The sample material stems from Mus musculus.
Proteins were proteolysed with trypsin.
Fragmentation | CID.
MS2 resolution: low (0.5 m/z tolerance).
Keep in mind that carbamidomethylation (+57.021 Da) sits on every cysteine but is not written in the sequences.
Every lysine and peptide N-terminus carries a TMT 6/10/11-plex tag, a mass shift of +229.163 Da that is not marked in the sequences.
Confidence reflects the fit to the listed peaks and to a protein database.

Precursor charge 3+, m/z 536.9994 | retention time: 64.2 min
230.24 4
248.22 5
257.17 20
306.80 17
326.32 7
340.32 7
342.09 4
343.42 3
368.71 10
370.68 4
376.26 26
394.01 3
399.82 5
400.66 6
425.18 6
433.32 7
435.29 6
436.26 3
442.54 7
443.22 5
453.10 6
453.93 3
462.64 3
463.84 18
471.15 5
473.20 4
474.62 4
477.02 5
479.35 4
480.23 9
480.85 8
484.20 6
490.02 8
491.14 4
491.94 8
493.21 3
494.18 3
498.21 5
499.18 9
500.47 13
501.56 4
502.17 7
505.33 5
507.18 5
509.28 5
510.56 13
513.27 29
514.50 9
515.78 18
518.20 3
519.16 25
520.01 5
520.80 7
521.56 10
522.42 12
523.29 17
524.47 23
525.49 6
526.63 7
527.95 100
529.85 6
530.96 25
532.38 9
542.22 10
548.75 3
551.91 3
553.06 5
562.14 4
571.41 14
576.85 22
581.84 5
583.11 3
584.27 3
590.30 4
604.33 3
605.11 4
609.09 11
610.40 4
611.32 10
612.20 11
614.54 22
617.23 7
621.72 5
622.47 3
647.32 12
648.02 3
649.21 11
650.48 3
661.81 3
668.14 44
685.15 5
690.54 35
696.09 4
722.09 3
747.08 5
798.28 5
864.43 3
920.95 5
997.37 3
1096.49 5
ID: LDQVIAGAVHK
Est. probability: 99%
Close rivals: none in contention
Modifications: only the fixed ones
Elemental formula: C67[13C]8H127N17[15N]2O19
Precursor error: -0.1 ppm
Residues the ladder does not order: L1-D2, Q3-G7
Peaks accounted for: [(257.17, "y2++"), (306.80, "y3++"), (376.26, "y1"), (463.84, "b7++"), (499.18, "b8++"), (513.27, "y2"), (530.96, "parent-H2O+++"), (576.85, "y9++"), (612.20, "y3"), (1096.49, "b9")]